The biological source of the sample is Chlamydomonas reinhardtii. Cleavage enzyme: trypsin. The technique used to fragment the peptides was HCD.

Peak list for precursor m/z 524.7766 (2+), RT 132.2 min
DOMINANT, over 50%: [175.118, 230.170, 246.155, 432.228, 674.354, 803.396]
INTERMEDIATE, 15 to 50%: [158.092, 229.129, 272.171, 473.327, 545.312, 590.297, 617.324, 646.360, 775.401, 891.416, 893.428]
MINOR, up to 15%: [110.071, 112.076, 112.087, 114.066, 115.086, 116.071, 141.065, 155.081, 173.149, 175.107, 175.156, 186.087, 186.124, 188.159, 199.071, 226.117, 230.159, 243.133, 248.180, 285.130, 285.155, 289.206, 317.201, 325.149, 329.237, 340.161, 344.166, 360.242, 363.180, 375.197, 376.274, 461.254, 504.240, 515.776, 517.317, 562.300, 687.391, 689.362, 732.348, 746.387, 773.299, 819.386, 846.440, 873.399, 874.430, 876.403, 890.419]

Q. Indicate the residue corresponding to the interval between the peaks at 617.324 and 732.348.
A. A gap of 115.024 fits aspartate (D), residue mass 115.027.

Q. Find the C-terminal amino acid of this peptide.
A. R, arginine.

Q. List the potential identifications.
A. {"(+229.16)-SDLEEAR": 0.99}

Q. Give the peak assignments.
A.
y1 175.118
y2 246.155
y3 375.197
y4 504.240
y5 617.324
y6 732.348
b1 317.201
b2 432.228
b3 545.312
b4 674.354
b5 803.396
b6 874.430
y1-NH3 158.092
y2-NH3 229.129
a1 289.206
a3 517.317
a4 646.360
a5 775.401
a6 846.440
internal LE 243.133
imm. R-NH3 112.087
cleaved tag 230.170

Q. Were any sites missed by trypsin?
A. There are none.

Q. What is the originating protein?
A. Dynein-1-alpha heavy chain, flagellar inner arm I1 complex (DHC1, Q9SMH3), residues 3713 to 3719; the same sequence is also encoded elsewhere (other genes: 1).

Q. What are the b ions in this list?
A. b1, b2, b3, b4, b5 and b6.